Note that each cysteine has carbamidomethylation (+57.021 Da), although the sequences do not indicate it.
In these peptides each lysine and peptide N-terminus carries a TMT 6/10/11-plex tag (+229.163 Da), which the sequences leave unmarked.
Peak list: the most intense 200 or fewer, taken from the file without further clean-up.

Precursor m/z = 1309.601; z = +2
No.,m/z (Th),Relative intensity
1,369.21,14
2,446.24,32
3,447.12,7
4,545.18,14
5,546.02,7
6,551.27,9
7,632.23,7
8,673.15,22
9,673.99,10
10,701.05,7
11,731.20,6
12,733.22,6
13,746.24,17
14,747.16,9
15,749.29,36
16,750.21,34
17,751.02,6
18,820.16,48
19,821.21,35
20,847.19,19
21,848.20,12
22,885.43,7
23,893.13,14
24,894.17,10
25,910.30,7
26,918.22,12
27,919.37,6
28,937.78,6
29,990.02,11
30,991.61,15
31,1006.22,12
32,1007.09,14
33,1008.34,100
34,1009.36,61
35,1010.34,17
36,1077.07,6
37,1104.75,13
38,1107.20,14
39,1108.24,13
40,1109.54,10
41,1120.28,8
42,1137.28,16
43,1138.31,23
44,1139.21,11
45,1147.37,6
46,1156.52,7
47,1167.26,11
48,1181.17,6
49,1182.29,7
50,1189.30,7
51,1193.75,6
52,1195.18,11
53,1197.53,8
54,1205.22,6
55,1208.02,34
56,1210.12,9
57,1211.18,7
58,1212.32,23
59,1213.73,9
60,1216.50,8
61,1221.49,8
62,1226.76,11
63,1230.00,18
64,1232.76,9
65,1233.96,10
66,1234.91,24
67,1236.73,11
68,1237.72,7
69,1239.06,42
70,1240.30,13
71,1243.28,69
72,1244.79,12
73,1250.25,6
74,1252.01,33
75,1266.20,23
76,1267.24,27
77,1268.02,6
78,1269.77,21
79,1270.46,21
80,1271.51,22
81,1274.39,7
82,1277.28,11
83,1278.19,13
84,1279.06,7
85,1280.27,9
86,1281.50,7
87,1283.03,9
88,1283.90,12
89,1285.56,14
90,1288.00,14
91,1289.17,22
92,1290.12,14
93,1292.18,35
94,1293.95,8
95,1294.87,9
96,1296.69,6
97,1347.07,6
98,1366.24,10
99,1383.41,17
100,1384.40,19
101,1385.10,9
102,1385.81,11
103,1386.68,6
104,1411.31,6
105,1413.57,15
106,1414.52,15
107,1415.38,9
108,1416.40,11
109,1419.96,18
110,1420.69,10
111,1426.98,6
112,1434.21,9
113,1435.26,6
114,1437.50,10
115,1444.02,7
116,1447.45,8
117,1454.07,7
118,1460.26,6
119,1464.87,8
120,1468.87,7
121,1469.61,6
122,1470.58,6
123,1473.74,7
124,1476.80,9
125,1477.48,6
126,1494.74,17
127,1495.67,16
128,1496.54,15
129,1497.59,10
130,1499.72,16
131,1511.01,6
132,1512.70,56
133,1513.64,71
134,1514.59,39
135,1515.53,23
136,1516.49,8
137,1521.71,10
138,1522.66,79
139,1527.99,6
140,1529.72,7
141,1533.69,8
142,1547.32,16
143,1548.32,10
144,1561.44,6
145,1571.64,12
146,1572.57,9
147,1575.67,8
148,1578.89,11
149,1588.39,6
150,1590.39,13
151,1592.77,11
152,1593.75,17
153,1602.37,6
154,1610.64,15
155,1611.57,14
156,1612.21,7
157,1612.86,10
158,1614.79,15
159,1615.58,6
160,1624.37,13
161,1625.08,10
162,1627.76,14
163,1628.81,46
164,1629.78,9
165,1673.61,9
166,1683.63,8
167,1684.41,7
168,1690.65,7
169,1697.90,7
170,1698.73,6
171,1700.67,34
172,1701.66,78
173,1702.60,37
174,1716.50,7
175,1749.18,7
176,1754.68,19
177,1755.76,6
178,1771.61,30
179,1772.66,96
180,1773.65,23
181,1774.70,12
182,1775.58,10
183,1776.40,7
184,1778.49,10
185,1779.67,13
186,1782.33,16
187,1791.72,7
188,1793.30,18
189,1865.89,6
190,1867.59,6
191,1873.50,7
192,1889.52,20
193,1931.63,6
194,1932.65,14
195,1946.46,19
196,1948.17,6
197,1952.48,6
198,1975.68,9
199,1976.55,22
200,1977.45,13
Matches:
1) TDVSNFDEEFTGEAPTLS(ph)PPR: good, 85%
2) TDVSNFDEEFTGEAPT(ph)LSPPR: speculative, 10%
Bonds covered: 11 of 20; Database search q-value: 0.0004; Source protein: Serine/threonine-protein kinase N1 (Pkn1, P70268)
Peak assignments, taking the likeliest candidate:
- y3, 369.21
- y7, 847.19
- y8, 918.22
- y14, 1610.64
- b2, 446.24
- b3, 545.18
- b4, 632.23
- b5, 746.24
- b7, 1008.34
- b8, 1137.28
- b10, 1413.57
- b12, 1571.64
- b13, 1700.67
- b14, 1771.61
- y5-H3PO4, 551.27
- y6-NH3, 733.22
- y7-H3PO4, 749.29
- y14-H3PO4, 1512.70
- b13-NH3, 1683.63
- b14-NH3, 1754.68
- b2 iso1, 447.12
- b3 iso1, 546.02
- b5 iso1, 747.16
- y7 iso1, 848.20
- y8 iso1, 919.37
- b7 iso1, 1009.36
- b10 iso1, 1414.52
- b12 iso1, 1572.57
- y14 iso1, 1611.57
- b14-NH3 iso1, 1755.76

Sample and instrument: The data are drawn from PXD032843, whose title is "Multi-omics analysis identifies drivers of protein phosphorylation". Sample from Mus musculus. Urea lysis, reduction/alkylation, Lys-C/trypsin digestion, TMT16plex (heart, kidney) or TMT11plex (liver) labelling with pooled reference channel, Fe-NTA phosphopeptide enrichment; nanoLC on Orbitrap Eclipse/Lumos, SPS-MS3, FAIMS. Proteolysis was carried out with trypsin. The technique used to fragment the peptides was CID. The fragment scans are low resolution (about ±0.5 m/z).